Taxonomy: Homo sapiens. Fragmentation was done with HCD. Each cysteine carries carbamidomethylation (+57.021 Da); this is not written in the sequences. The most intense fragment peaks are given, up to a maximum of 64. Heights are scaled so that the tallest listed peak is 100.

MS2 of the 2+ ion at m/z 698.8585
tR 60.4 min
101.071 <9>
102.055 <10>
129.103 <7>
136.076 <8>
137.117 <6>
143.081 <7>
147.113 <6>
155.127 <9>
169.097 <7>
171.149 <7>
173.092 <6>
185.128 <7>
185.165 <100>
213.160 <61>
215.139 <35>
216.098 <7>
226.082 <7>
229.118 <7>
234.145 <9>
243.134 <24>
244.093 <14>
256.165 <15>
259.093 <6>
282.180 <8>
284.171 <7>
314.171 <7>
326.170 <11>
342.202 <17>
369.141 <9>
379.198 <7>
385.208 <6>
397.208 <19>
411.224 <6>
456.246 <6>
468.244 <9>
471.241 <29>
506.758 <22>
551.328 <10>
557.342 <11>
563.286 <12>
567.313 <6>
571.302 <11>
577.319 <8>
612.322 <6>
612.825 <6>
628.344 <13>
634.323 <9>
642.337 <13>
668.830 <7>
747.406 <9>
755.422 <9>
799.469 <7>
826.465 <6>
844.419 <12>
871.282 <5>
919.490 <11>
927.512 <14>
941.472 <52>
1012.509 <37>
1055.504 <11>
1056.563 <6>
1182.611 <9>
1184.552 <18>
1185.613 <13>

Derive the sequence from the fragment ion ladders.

Precursor neutral mass is 1395.702 Da (m/z 698.8585, charge state 2+).

y series, C-terminal end first, starting from the mass of water plus a proton (19.018):
y1 147.113: +128.095 = K
y2 234.145: +87.032 = S
y3 397.208: +163.063 = Y
y4 468.244: +71.036 = A
y5 567.313: +99.069 = V
y ion 844.419: +277.106 = a gap (could be N + Y, in either order)
y ion 941.472: +97.053 = P
y ion 1184.552: +243.080 = a gap (could be D + Q, or E + N, in either order)
Step from the last y ion to MH+: 212.16 = a gap (could be L/I + V, in either order)

b ions in order from the N-terminus, measured from a proton (1.007):
b2 213.160: +212.153 = a gap (could be L/I + V, in either order)
b3 342.202: +129.042 = E
b4 456.246: +114.044 = N

Combined: [212.153]ENP[277.106]VAYSK. These steps give only the mass of each gap.

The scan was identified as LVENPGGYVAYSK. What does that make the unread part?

- LV: calculated 212.152, observed 212.153
- GGY: calculated 277.106, observed 277.106
Calculated mass 1395.703 Da; observed 1395.702 Da.

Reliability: 99%
Peak identities: imm. E (102.055); y1-H2O (129.103); imm. Y (136.076); y1 (147.113); a2 (185.165); b2 (213.160); EN-CO internal (216.098); EN-H2O internal (226.082); VE internal (229.118); y2 (234.145); EN internal (244.093); b3 (342.202); y3-H2O (379.198); y3 (397.208); b4 (456.246); y4 (468.244); y9++ (471.241); y5 (567.313); y8 (844.419); y9 (941.472); y11 (1184.552)